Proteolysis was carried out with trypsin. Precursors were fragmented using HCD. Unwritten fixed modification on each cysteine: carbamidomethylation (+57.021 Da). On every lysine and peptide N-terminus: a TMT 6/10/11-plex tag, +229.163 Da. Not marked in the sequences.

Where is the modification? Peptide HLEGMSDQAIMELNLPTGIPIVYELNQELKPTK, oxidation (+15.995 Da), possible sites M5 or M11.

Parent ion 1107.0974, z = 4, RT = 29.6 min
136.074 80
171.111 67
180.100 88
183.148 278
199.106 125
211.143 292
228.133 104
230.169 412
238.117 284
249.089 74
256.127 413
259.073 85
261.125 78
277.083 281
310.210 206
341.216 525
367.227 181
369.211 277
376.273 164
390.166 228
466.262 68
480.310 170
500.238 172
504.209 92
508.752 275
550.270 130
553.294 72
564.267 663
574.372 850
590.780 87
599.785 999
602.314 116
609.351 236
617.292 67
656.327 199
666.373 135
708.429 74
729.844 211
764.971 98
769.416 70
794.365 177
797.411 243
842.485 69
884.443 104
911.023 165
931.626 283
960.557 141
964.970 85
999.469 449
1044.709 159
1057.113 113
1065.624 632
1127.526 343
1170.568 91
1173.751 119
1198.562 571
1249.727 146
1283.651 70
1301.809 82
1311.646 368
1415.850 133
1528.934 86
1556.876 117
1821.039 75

HLEGMSDQAIM(+15.99)ELNLPTGIPIVYELNQELKPTK, modified at M11. Evidence: b8(2+) at 564.267, b9(2+) at 599.785 and b9 at 1198.562. Fits M11. Does not fit M5.

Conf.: 99%
Marked peaks: b9(2+) = 599.79, y3 = 574.37, b8(2+) = 564.27, y14(2+) = 1065.62, b9 = 1198.56, int(LNL) = 341.22, b7 = 999.47, int(PTG) = 256.13, intact tag = 230.17, b10 = 1311.65, b8 = 1127.53, int(LP) = 211.14, int(PTG-18) = 238.12, y4 = 931.63, int(M(+15.99)E) = 277.08, int(LP-28) = 183.15, int(LPTG) = 369.21, b5 = 797.41, b3 = 609.35, int(IM(+15.99)E) = 390.17, b11(2+) = 729.84, int(PIV) = 310.21, b10(2+) = 656.33, b1 = 367.23, b12(2+) = 794.37, b7(2+) = 500.24, b2 = 480.31, y11(2+) = 911.02, y1 = 376.27, y5 = 1044.71, y18(2+) = 1249.73, y12(2+) = 960.56, b4 = 666.37, y8 = 1415.85, int(PT) = 199.11, y6 = 1173.75, int(PIVYE) = 602.31, y14-17(2+) = 1057.11, int(LN) = 228.13, b6 = 884.44, y9(2+) = 764.97, int(M(+15.99)ELN) = 504.21, a9 = 1170.57, b9-18(2+) = 590.78, y9 = 1528.93, int(M(+15.99)E-18) = 259.07, y7 = 1301.81, immonium Y = 136.07, int(IM(+15.99)) = 261.13, y11 = 1821.04, int(M(+15.99)E-28) = 249.09, y8(2+) = 708.43, a10 = 1283.65, a5 = 769.42, int(PTGIP) = 466.26, int(GI) = 171.11